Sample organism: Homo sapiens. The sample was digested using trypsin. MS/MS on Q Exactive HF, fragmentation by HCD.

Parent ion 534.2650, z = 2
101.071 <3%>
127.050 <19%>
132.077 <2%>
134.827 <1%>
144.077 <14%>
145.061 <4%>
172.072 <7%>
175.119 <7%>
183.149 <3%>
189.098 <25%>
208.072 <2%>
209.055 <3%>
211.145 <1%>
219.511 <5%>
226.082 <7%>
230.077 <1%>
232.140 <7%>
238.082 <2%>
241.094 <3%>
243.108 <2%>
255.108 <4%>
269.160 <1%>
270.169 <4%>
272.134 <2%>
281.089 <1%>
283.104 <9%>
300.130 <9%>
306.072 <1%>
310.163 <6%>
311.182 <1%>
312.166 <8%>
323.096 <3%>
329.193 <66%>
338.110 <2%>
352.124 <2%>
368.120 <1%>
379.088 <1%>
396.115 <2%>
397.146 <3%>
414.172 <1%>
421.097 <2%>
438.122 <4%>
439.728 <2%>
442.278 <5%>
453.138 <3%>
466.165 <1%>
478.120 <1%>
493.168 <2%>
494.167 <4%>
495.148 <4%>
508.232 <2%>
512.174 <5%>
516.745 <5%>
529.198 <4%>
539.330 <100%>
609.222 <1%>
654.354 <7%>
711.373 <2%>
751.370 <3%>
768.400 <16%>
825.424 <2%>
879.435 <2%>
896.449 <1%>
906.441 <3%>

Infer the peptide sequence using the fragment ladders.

The precursor at m/z 534.2650, charge 2+, has a neutral mass of 1066.515 Da.

From a start of water plus a proton (19.018), the y ions read from the C-terminal end:
y1 175.119: +156.101 = R
y2 232.140: +57.021 = G
y3 329.193: +97.053 = P
y4 442.278: +113.085 = L/I
y5 539.330: +97.052 = P
y6 654.354: +115.024 = D
y7 768.400: +114.046 = N
Gap between the last y ion and the whole peptide (MH+): 299.12 = a gap of unknown composition

Starting from a proton (1.007), the b series reads from the N-terminus:
b1 172.072: +171.065 = N with the terminal +57.02
b2 300.130: +128.058 = Q
b3 414.172: +114.042 = N
b4 529.198: +115.026 = D

Spectrum assigned to [Carbamidomethyl]-NQNDPLPGR (calc. 1066.516 Da). Note that the steps do not separate L from I.

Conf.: 0.90
Labelled peaks: 539.33 is y5+ | 329.19 is y3+ | 768.40 is y7+ | 144.08 is a1+ | 300.13 is b2+ | 283.10 is b2-NH3+ | 312.17 is y3-NH3+ | 172.07 is b1+ | 232.14 is y2+ | 654.35 is y6+ | 175.12 is y1+ | 442.28 is y4+ | 512.17 is b4-NH3+ | 270.17 is y5++ | 529.20 is b4+ | 751.37 is y7-NH3+ | 397.15 is b3-NH3+ | 101.07 is imm. Q | 183.15 is PL-CO internal | 879.44 is y8-NH3+ | 439.73 is y8-H2O++ | 243.11 is QN internal | 272.13 is a2+ | 311.18 is y3-H2O+ | 609.22 is b5-NH3+ | 211.15 is PL internal | 414.17 is b3+ | 230.08 is ND internal